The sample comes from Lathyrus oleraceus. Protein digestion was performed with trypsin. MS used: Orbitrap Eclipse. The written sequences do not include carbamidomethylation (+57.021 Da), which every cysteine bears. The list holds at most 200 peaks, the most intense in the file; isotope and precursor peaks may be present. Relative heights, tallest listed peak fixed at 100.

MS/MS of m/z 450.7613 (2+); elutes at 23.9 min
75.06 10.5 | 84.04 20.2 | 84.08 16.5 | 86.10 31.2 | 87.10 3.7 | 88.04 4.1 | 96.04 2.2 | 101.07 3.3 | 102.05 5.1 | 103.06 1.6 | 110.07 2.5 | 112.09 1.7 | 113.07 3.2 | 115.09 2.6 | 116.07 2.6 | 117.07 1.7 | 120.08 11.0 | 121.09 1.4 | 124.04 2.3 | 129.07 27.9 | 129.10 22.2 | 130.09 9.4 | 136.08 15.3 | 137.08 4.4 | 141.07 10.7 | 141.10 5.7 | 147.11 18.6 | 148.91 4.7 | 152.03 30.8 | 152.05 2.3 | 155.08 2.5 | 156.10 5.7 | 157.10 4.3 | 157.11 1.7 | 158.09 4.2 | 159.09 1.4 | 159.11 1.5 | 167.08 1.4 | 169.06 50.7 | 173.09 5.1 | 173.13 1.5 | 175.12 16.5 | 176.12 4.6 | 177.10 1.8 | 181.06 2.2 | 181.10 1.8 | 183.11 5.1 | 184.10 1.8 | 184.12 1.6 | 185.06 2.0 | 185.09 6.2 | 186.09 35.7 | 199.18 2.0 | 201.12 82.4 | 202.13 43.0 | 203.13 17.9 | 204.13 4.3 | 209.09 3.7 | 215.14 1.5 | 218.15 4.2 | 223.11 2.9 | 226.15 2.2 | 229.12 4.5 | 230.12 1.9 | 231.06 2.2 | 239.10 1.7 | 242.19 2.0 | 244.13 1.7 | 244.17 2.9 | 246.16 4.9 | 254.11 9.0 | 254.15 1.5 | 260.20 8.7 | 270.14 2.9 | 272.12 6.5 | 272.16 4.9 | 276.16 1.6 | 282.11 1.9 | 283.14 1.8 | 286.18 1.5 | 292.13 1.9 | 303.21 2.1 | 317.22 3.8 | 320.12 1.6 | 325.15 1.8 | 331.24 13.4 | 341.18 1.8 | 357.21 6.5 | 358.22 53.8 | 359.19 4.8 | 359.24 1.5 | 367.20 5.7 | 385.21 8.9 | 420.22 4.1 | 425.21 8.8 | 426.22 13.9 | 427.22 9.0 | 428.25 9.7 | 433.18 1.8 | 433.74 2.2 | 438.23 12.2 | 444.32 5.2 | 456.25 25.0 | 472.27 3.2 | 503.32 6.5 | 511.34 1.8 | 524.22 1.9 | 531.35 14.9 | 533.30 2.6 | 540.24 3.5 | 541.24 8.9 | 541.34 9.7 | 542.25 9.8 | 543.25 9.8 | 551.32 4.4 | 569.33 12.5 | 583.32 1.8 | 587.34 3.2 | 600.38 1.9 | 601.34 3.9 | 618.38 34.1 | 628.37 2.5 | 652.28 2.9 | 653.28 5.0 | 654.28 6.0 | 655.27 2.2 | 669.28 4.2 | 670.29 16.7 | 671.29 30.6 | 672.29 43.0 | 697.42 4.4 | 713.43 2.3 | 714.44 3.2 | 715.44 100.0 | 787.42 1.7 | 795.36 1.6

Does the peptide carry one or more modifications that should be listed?
No modifications to list.

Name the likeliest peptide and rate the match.
GQPSSLALK
Chance of being right: 0.99

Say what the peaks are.
84.04: immonium Q-NH3 | 84.08: immonium K-NH3 | 86.10: immonium L/I | 87.10: immonium L/I+i | 101.07: immonium Q | 129.10: y1-H2O | 130.09: y1-NH3 | 147.11: y1 | 158.09: a2 | 169.06: b2-NH3 | 186.09: b2 | 242.19: y2-H2O | 254.11: internal-PSS-H2O | 260.20: y2 | 272.12: internal-PSS | 272.16: internal-SLA | 283.14: b3 | 331.24: y3 | 358.22: y7(2+) | 359.19: internal-SSLA | 385.21: internal-PSSL | 444.32: y4 | 456.25: internal-PSSLA | 531.35: y5 | 569.33: internal-PSSLAL | 600.38: y6-H2O | 618.38: y6 | 697.42: y7-H2O | 715.44: y7

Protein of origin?
Protein FATTY ACID EXPORT 3, chloroplastic (KIW84_033921, A0A9D4XY60, Pisum sativum), residues 241 to 249; the same sequence is also encoded elsewhere (other genes: 1).

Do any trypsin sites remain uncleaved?
None.